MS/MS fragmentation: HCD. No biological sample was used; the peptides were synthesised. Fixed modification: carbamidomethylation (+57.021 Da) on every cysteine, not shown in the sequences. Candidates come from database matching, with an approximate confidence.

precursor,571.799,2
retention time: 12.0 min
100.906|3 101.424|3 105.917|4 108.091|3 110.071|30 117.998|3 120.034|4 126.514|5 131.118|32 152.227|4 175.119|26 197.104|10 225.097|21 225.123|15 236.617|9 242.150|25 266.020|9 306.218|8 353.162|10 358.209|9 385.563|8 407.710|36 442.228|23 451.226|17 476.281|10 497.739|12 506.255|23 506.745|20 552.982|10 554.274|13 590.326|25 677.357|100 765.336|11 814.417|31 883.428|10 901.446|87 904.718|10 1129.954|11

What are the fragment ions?
* 110.071 = imm(H)
* 175.119 = y1
* 197.104 = internal-SH-CO
* 225.097 = internal-SH
* 225.123 = b2-NH3
* 242.150 = b2
* 358.209 = y3-NH3
* 407.710 = y7²⁺
* 442.228 = y8-H2O²⁺
* 451.226 = y8²⁺
* 476.281 = y4
* 506.255 = y9-H2O²⁺
* 506.745 = y9-NH3²⁺
* 590.326 = y5
* 677.357 = y6
* 814.417 = y7
* 883.428 = y8-H2O
* 901.446 = y8

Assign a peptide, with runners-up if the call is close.
LQSHSNTSIR
Reliability: secure, 99%

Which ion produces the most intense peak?
m/z 677.357: y6, the last 6 residues (SNTSIR), charge 1+.

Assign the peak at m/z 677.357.
The peak at m/z 677.357 is the ion y6, which here means the last 6 residues (SNTSIR), charge 1+.

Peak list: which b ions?
b2.